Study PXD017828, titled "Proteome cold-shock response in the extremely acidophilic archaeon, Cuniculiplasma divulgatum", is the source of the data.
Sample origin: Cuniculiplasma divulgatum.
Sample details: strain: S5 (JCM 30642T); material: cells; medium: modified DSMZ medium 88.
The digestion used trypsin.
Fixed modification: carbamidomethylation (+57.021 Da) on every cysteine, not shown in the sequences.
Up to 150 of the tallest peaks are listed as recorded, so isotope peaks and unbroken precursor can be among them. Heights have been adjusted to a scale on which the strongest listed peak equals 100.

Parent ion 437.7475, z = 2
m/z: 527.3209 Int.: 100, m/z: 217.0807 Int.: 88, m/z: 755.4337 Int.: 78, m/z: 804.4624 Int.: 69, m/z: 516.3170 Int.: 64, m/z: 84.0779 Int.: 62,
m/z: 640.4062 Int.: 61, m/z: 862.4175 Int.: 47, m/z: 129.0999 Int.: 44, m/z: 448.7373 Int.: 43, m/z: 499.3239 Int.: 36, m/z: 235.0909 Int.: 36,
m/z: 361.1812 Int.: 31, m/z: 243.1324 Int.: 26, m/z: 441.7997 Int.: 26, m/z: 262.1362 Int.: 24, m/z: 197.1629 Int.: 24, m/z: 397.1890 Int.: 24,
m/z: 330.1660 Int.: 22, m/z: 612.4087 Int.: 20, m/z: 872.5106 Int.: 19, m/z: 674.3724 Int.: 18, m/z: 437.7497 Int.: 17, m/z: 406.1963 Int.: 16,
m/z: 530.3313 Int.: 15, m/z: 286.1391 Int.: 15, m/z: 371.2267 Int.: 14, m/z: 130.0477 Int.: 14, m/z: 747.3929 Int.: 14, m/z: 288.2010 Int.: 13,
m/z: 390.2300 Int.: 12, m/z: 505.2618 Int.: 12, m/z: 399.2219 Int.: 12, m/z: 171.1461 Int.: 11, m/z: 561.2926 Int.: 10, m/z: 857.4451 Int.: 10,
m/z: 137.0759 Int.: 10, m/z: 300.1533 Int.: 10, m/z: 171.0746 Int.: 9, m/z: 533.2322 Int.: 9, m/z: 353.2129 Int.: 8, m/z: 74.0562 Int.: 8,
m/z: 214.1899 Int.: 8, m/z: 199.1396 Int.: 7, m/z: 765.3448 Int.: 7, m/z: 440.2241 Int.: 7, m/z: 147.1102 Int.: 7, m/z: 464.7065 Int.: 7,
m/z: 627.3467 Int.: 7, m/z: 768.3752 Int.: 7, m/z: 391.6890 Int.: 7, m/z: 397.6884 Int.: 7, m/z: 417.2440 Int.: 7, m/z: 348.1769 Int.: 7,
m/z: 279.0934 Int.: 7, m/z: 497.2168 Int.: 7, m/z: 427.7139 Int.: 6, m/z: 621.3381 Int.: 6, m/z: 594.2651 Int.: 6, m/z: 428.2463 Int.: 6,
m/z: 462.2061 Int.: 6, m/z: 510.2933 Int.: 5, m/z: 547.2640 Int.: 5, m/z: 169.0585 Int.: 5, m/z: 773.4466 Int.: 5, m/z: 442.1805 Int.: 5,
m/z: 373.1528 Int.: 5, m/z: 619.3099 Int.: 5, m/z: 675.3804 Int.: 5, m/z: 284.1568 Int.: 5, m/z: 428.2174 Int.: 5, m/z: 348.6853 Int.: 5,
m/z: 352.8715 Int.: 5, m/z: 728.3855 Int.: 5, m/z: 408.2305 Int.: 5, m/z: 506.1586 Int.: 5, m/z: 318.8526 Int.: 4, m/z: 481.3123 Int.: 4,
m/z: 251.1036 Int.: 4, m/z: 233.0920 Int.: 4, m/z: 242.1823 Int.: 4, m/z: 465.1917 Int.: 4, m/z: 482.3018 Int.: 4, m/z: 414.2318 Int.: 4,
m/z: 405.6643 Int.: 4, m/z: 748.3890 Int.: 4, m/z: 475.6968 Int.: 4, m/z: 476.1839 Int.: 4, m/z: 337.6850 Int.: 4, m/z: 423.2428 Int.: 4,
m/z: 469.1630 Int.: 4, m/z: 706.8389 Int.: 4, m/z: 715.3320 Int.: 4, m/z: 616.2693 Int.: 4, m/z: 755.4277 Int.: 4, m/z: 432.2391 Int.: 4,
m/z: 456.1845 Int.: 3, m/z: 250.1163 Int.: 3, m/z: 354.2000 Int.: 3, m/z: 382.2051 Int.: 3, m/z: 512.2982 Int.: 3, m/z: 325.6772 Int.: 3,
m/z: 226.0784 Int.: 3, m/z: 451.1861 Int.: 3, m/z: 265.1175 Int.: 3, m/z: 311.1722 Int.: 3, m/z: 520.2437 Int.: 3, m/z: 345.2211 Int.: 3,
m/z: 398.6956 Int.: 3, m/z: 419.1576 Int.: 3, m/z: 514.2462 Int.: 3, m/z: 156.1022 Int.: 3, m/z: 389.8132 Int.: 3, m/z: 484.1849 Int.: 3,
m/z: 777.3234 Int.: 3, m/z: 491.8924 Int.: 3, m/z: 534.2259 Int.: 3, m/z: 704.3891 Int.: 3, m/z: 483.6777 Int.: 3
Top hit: KIEGVIDT, very strong, 98%
Modifications: none | Theoretical neutral mass: 873.4807 Da | Mass error: -0.3 ppm | Intensity explained: 30% | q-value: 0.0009 | Protein: Transcriptional regulator (CPM_0496, A0A1N5TCG3) | Taxon: Cuniculiplasma divulgatum | Residues whose order the peaks leave open: K1-I2
Interpreted peaks: y2 = 235.0909, y3 = 348.1769, b2 = 242.1823, b3 = 371.2267, b4 = 428.2463, b5 = 527.3209, b6 = 640.4062, b7 = 755.4277, y2-H2O = 217.0807, y3-H2O = 330.1660, y7-H2O = 728.3855, b3-H2O = 353.2129, b3-NH3 = 354.2000, b5-NH3 = 510.2933, a2 = 214.1899, a5 = 499.3239, a6 = 612.4087, int EGV = 286.1391, int IEG = 300.1533, int IEGV = 399.2219